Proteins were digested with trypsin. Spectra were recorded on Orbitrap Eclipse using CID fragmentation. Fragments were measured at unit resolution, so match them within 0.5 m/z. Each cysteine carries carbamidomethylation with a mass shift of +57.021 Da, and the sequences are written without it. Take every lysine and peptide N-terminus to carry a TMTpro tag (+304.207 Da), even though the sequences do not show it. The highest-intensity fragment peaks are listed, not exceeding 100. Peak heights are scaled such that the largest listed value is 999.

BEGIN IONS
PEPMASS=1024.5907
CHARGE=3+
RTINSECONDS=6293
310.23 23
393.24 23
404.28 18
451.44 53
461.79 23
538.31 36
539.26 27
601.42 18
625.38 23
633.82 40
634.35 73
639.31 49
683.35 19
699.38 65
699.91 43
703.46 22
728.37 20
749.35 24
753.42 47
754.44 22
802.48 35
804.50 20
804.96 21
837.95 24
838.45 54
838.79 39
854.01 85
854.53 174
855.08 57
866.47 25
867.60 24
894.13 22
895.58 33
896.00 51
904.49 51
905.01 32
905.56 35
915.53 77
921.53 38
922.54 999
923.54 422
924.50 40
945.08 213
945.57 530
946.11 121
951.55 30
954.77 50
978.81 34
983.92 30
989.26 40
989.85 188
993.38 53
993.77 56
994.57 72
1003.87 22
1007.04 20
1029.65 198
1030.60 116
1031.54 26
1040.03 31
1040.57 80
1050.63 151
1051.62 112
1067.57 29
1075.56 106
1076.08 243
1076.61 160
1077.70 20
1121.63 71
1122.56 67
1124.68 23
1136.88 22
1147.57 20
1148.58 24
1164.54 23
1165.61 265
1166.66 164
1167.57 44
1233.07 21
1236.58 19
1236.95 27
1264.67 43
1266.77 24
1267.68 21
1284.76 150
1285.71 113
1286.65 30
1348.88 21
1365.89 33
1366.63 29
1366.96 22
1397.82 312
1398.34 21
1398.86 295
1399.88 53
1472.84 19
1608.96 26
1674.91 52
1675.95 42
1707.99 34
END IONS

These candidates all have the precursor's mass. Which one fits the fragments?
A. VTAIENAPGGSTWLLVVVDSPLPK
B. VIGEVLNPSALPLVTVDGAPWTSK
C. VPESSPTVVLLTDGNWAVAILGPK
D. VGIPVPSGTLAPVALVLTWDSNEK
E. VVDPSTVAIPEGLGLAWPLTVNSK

B fits best. Matched b and y ions: 3 for A, 21 for B, 4 for C, 9 for D and 5 for E.

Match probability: 99%
Peak labels: 404.28 -> b1 | 451.44 -> y1 | 461.79 -> y5^2 | 538.31 -> y2 | 639.31 -> y3 | 703.46 -> b4 | 802.48 -> b5 | 804.50 -> b13^2 | 837.95 -> y13^2 | 854.01 -> b14^2 | 915.53 -> b6 | 922.54 -> y5 | 923.54 -> y5 isotope | 945.57 -> b16-18^2 | 1029.65 -> b7 | 1030.60 -> b7 isotope | 1050.63 -> y7 | 1051.62 -> y7 isotope | 1076.08 -> b19^2 | 1147.57 -> y8-18 | 1148.58 -> y8-17 | 1165.61 -> y8 | 1166.66 -> y8 isotope | 1264.67 -> y9 | 1266.77 -> b10-18 | 1284.76 -> b10 | 1285.71 -> b10 isotope | 1397.82 -> b11 | 1674.91 -> y13 | 1675.95 -> y13 isotope